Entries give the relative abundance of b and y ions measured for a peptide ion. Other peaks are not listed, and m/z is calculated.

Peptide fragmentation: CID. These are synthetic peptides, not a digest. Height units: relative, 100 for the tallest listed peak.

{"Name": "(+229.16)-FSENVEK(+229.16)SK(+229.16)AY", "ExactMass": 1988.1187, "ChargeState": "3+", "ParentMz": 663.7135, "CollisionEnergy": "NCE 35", "masses": [349.208, 377.239, 464.271, 527.837, 592.358, 593.313, 610.376, 641.892, 646.866, 690.382, 697.408, 698.914, 707.356, 763.435, 806.425, 935.467, 1054.666, 1183.709], "heights": [14, 24, 14, 100, 33, 43, 24, 29, 29, 38, 38, 62, 29, 29, 100, 52, 10, 5], "assignment": ["y_4^2", "b_1", "b_2", "y_5^2", "y_6^2", "b_3", "y_3", "y_7^2", "b_7^2", "b_8^2", "y_4", "y_8^2", "b_4", "y_9^2", "b_5", "b_6", "y_5", "y_6"]}

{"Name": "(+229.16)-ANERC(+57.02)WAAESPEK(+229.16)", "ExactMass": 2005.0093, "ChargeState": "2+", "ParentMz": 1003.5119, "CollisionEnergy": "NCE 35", "masses": [301.207, 376.276, 415.250, 445.245, 505.318, 523.756, 544.293, 559.274, 594.793, 602.371, 659.314, 689.403, 700.394, 702.830, 731.869, 751.356, 796.390, 815.878, 818.446, 853.412, 860.425, 889.483, 960.520, 1046.504, 1117.541, 1146.599, 1188.578, 1306.630, 1317.621, 1404.653, 1462.731, 1591.774, 1630.748, 1705.817], "heights": [1, 41, 6, 1, 5, 1, 14, 2, 3, 59, 16, 100, 11, 6, 45, 3, 6, 14, 17, 8, 3, 34, 20, 8, 19, 15, 21, 15, 95, 26, 9, 2, 31, 3], "assignment": ["b_1", "y_1", "b_2", "y_6^2", "y_2", "b_6^2", "b_3", "b_7^2", "b_8^2", "y_3", "b_9^2", "y_4", "b_4", "b_10^2", "y_10^2", "b_11^2", "y_11^2", "b_12^2", "y_5", "y_12^2", "b_5", "y_6", "y_7", "b_6", "b_7", "y_8", "b_8", "y_9", "b_9", "b_10", "y_10", "y_11", "b_12", "y_12"]}

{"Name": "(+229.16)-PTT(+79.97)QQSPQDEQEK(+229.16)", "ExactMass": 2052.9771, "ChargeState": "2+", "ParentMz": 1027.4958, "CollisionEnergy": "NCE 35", "masses": [376.276, 428.271, 503.256, 505.318, 595.299, 609.285, 633.377, 659.328, 723.357, 737.343, 762.419, 813.864, 864.388, 865.402, 877.446, 952.434, 1005.505, 1049.487, 1102.558, 1177.545, 1189.590, 1292.572, 1317.648, 1421.615, 1445.707, 1549.673, 1626.721, 1678.716], "heights": [22, 5, 2, 15, 3, 4, 15, 6, 9, 3, 100, 9, 7, 30, 14, 30, 38, 3, 79, 15, 52, 46, 11, 12, 24, 2, 3, 6], "assignment": ["y_1", "b_2", "y_6^2", "y_2", "y_8^2", "b_3", "y_3", "y_9^2", "y_10^2", "b_4", "y_4", "y_11^2", "y_12^2", "b_5", "y_5", "b_6", "y_6", "b_7", "y_7", "b_8", "y_8", "b_9", "y_9", "b_10", "y_10", "b_11", "y_11", "b_12"]}

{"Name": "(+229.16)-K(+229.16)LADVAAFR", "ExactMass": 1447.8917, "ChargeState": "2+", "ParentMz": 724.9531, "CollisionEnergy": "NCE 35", "masses": [322.187, 393.224, 443.792, 464.262, 493.326, 528.845, 563.330, 564.363, 587.428, 637.897, 678.357, 700.512, 749.394, 771.549, 862.478, 886.576, 985.645, 1056.682, 1127.719, 1274.787], "heights": [1, 1, 16, 2, 5, 14, 98, 45, 11, 13, 3, 5, 4, 4, 10, 100, 4, 5, 7, 10], "assignment": ["y_2", "y_3", "b_4^2", "y_4", "b_5^2", "b_6^2", "y_5", "b_7^2", "b_1", "b_8^2", "y_6", "b_2", "y_7", "b_3", "y_8", "b_4", "b_5", "b_6", "b_7", "b_8"]}

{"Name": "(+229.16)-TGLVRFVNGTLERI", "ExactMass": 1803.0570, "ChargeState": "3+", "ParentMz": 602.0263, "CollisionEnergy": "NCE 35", "masses": [288.203, 378.750, 388.239, 501.323, 530.330, 558.840, 587.351, 631.377, 637.875, 688.399, 694.417, 737.430, 758.938, 802.442, 901.510, 1048.579], "heights": [13, 10, 3, 29, 6, 100, 10, 3, 19, 13, 23, 19, 68, 23, 6, 10], "assignment": ["y_2", "b_5^2", "b_2", "b_3", "y_4", "b_8^2", "b_9^2", "y_5", "b_10^2", "y_6", "b_11^2", "y_13^2", "b_12^2", "y_7", "y_8", "y_9"]}

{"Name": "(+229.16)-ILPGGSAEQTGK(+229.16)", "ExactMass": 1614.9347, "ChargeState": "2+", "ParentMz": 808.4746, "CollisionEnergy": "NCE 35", "masses": [343.254, 376.276, 433.297, 456.338, 534.345, 580.809, 610.413, 637.351, 662.403, 667.434, 754.466, 791.446, 825.503, 862.483, 949.515, 954.546, 1006.537, 1063.558, 1082.604, 1160.611, 1183.652, 1240.673, 1273.695], "heights": [32, 2, 6, 49, 8, 12, 2, 14, 9, 2, 4, 4, 2, 4, 3, 7, 4, 6, 4, 100, 2, 2, 21], "assignment": ["b_1", "y_1", "y_2", "b_2", "y_3", "y_10^2", "b_4", "y_11^2", "y_4", "b_5", "b_6", "y_5", "b_7", "y_6", "y_7", "b_8", "y_8", "y_9", "b_9", "y_10", "b_10", "b_11", "y_11"]}

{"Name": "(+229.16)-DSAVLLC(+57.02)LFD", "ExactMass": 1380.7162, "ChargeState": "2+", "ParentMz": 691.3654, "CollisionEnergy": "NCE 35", "masses": [281.113, 394.197, 503.266, 554.228, 602.335, 667.312, 715.419, 780.396, 828.503, 879.464, 988.534, 1101.618], "heights": [49, 4, 4, 38, 69, 64, 71, 67, 60, 4, 18, 100], "assignment": ["y_2", "y_3", "b_3", "y_4", "b_4", "y_5", "b_5", "y_6", "b_6", "y_7", "b_7", "b_8"]}

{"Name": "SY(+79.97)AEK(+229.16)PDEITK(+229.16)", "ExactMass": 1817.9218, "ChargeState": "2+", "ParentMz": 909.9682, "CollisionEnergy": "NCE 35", "masses": [331.069, 376.276, 402.106, 477.323, 531.149, 550.747, 590.407, 644.897, 709.419, 719.450, 722.334, 744.937, 834.477, 866.452, 888.407, 931.530, 985.459, 1100.486, 1229.529, 1288.788, 1342.613, 1417.830, 1443.661], "heights": [3, 49, 36, 9, 2, 4, 13, 49, 6, 45, 1, 20, 20, 28, 100, 70, 3, 26, 11, 3, 5, 8, 7], "assignment": ["b_2", "y_1", "b_3", "y_2", "b_4", "b_7^2", "y_3", "y_7^2", "y_8^2", "y_4", "b_10^2", "y_9^2", "y_5", "y_10^2", "b_5", "y_6", "b_6", "b_7", "b_8", "y_7", "b_9", "y_8", "b_10"]}

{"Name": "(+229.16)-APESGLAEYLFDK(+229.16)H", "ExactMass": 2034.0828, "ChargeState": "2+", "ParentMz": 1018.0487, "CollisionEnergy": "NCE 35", "masses": [301.207, 513.335, 527.303, 614.335, 626.332, 628.362, 671.356, 711.385, 754.901, 775.430, 784.440, 819.422, 855.477, 867.949, 888.514, 940.514, 984.520, 1051.577, 1147.583, 1180.620, 1251.657, 1260.667, 1364.741, 1407.736, 1421.763, 1508.795, 1522.763, 1734.890, 1880.021], "heights": [7, 58, 12, 6, 1, 10, 7, 2, 5, 18, 14, 1, 12, 46, 14, 100, 24, 23, 12, 12, 18, 12, 2, 8, 7, 12, 64, 31, 7], "assignment": ["b_1", "y_2", "b_3", "b_4", "y_8^2", "y_3", "b_5", "y_10^2", "y_11^2", "y_4", "b_6", "y_12^2", "b_7", "y_13^2", "y_5", "b_13^2", "b_8", "y_6", "b_9", "y_7", "y_8", "b_10", "y_9", "b_11", "y_10", "y_11", "b_12", "y_13", "b_13"]}

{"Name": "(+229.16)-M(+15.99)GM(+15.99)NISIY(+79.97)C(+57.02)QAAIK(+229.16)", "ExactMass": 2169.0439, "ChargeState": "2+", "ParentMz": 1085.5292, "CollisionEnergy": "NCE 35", "masses": [376.276, 377.206, 434.227, 489.360, 560.397, 581.262, 581.780, 631.434, 638.322, 681.838, 695.305, 738.380, 759.493, 808.389, 868.919, 895.422, 897.430, 919.523, 1008.506, 1162.553, 1251.535, 1275.637, 1362.669, 1411.566, 1475.753, 1539.624, 1589.796, 1610.661, 1681.699, 1736.831, 1793.853, 1794.783], "heights": [100, 22, 2, 24, 28, 6, 2, 28, 2, 6, 19, 7, 12, 37, 16, 30, 15, 29, 52, 53, 17, 22, 73, 8, 28, 9, 9, 16, 13, 3, 17, 50], "assignment": ["y_1", "b_1", "b_2", "y_2", "y_3", "b_3", "y_7^2", "y_4", "y_8^2", "y_9^2", "b_4", "y_10^2", "y_5", "b_5", "y_12^2", "b_6", "y_13^2", "y_6", "b_7", "y_7", "b_8", "y_8", "y_9", "b_9", "y_10", "b_10", "y_11", "b_11", "b_12", "y_12", "y_13", "b_13"]}

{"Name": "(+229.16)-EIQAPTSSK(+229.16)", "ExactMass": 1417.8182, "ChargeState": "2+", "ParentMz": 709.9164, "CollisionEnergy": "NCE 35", "masses": [359.213, 376.276, 410.242, 463.308, 472.297, 474.272, 530.814, 550.340, 600.355, 651.387, 671.393, 748.440, 768.445, 819.477, 869.493, 947.536, 956.525, 1043.557, 1060.620], "heights": [31, 26, 1, 12, 28, 1, 1, 11, 60, 9, 74, 100, 2, 44, 5, 24, 4, 12, 27], "assignment": ["b_1", "y_1", "y_6^2", "y_2", "b_2", "y_7^2", "y_8^2", "y_3", "b_3", "y_4", "b_4", "y_5", "b_5", "y_6", "b_6", "y_7", "b_7", "b_8", "y_8"]}

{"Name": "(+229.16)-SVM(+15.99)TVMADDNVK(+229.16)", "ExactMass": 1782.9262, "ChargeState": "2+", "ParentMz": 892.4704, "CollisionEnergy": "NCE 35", "masses": [317.202, 376.276, 416.271, 475.344, 563.306, 589.387, 664.354, 704.414, 763.422, 819.441, 965.500, 1021.519, 1080.527, 1120.587, 1195.554, 1221.635, 1309.597, 1368.670, 1408.665], "heights": [9, 34, 19, 6, 6, 100, 9, 66, 31, 19, 9, 50, 31, 12, 41, 16, 6, 6, 12], "assignment": ["b_1", "y_1", "b_2", "y_2", "b_3", "y_3", "b_4", "y_4", "b_5", "y_5", "b_7", "y_7", "b_8", "y_8", "b_9", "y_9", "b_10", "y_10", "b_11"]}

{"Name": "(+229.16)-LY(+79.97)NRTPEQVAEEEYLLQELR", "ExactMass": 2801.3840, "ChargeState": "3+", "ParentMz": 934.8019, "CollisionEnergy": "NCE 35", "masses": [288.203, 329.698, 343.254, 417.246, 428.718, 467.771, 479.241, 527.768, 545.304, 586.284, 592.289, 656.318, 658.388, 661.335, 700.327, 705.853, 741.371, 771.472, 805.893, 810.417, 856.428, 870.414, 874.939, 923.465, 934.536, 957.476, 973.989, 1016.467, 1052.039, 1054.528, 1063.578, 1073.009, 1109.061, 1129.551, 1183.571, 1192.621, 1193.580, 1230.576, 1258.101, 1311.630, 1314.643, 1321.663, 1392.701, 1410.698, 1481.735, 1491.769, 1619.828, 1748.870, 1845.923, 1946.971], "heights": [23, 3, 11, 15, 22, 1, 14, 9, 29, 5, 59, 69, 48, 2, 17, 96, 72, 51, 58, 3, 22, 82, 9, 98, 2, 6, 3, 100, 16, 5, 61, 85, 9, 50, 9, 67, 79, 19, 39, 3, 47, 47, 57, 6, 2, 29, 25, 2, 16, 4], "assignment": ["y_2", "y_5^2", "b_1", "y_3", "b_4^2", "y_7^2", "b_5^2", "b_6^2", "y_4", "b_2", "b_7^2", "b_8^2", "y_5", "y_10^2", "b_3", "b_9^2", "b_10^2", "y_6", "b_11^2", "y_13^2", "b_4", "b_12^2", "y_14^2", "y_15^2", "y_7", "b_5", "y_16^2", "b_14^2", "y_17^2", "b_6", "y_8", "b_15^2", "y_18^2", "b_16^2", "b_7", "y_9", "b_17^2", "y_19^2", "b_18^2", "b_8", "b_19^2", "y_10", "y_11", "b_9", "b_10", "y_12", "y_13", "y_14", "y_15", "y_16"]}